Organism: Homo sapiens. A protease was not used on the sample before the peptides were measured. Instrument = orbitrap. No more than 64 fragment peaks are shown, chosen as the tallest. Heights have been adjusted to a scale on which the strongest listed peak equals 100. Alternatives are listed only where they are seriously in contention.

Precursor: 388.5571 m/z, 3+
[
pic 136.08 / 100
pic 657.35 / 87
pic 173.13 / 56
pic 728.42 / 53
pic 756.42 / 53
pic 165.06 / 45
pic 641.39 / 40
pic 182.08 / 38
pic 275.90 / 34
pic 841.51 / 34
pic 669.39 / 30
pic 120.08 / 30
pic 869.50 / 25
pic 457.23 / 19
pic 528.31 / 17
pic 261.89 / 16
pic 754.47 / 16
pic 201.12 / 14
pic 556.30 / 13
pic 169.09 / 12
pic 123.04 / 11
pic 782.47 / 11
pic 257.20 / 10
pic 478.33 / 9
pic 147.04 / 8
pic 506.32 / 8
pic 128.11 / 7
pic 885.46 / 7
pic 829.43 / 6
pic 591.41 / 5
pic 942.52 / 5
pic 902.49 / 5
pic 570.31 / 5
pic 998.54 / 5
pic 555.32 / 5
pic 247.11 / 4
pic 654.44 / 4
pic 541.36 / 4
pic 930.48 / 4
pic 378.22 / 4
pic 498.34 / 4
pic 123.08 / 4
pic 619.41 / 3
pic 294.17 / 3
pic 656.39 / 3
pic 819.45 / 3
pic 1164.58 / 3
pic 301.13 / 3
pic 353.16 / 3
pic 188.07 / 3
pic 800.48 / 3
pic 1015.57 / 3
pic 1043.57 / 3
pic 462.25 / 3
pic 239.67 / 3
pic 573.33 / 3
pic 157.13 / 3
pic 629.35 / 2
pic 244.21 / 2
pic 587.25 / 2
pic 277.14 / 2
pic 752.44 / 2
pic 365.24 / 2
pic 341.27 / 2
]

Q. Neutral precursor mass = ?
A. Neutral mass = 3 × (m/z − 1.00728) = 1162.649 Da.

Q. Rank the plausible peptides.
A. SLYHRVLLY
Chance of being right: 0.99

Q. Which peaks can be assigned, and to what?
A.
Imm-Y: 136.08
a2+: 173.13
y1+: 182.08
b2+: 201.12
int. HR: 294.17
int. YH: 301.13
int. YHR: 457.23
int. HRVL: 506.32
int. YHRV: 556.30
int. LYHR: 570.31
a5+: 629.35
b5+: 657.35
a6+: 728.42
b6+: 756.42
y6+: 800.48
a7+: 841.51
b7+: 869.50

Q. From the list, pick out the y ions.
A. y1 and y6.

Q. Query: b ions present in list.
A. b2, b5, b6 and b7.

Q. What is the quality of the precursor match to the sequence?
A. The mass error is -0.4 ppm, as the calculated m/z is 388.5572.